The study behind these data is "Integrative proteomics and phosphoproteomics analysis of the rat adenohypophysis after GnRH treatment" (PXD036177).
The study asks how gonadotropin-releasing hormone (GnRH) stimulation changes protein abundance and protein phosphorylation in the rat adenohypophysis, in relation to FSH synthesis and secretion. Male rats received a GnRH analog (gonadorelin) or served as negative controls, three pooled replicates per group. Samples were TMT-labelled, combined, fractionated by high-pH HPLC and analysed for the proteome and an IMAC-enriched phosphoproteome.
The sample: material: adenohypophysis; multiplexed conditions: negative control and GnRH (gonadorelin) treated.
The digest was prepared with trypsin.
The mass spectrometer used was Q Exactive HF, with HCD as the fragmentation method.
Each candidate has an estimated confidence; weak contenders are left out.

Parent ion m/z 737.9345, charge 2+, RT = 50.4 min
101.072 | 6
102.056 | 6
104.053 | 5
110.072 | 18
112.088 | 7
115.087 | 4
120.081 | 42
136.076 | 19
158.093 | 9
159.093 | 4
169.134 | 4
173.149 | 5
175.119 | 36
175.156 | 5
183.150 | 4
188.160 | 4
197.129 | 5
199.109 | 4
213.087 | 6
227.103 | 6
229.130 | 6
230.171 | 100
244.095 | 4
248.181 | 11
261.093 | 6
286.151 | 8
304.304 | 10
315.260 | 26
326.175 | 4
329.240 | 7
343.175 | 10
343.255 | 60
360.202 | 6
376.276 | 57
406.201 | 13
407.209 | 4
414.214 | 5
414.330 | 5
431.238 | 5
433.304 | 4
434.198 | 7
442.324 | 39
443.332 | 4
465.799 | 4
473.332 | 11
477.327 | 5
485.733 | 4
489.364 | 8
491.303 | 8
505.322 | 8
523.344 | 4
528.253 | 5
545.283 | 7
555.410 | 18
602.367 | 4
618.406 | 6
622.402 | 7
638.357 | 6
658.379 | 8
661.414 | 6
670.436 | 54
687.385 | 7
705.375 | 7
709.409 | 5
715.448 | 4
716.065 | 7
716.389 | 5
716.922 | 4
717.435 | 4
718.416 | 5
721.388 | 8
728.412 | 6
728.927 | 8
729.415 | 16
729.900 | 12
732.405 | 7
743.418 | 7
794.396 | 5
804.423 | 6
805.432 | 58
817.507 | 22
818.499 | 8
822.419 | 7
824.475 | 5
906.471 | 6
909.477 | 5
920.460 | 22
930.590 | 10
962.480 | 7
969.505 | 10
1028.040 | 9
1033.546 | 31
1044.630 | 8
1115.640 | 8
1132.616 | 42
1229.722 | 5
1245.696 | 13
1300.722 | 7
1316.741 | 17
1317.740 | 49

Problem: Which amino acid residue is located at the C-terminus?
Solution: R, arginine.

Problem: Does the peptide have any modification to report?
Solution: Yes (a TMT 6/10/11-plex tag on the N-terminus).

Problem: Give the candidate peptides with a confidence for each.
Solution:
1) [TMT6plex]-LVLDFINAGGAR [99%]

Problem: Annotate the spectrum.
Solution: 112.09 is imm(R-NH3); 120.08 is imm(F); 158.09 is y1-NH3; 175.12 is y1; 229.13 is y2-NH3; 230.17 is intact tag; 286.15 is y3-NH3; 315.26 is a1; 343.18 is y4-NH3; 343.26 is b1; 360.20 is y4; 414.21 is y5-NH3; 414.33 is a2; 431.24 is y5; 442.32 is b2; 528.25 is y6-NH3; 545.28 is y6; 555.41 is b3; 670.44 is b4; 728.93 is precursor-H2O++; 729.42 is precursor-NH3++; 805.43 is y8; 817.51 is b5; 920.46 is y9; 930.59 is b6; 1033.55 is y10; 1044.63 is b7; 1132.62 is y11; 1229.72 is b10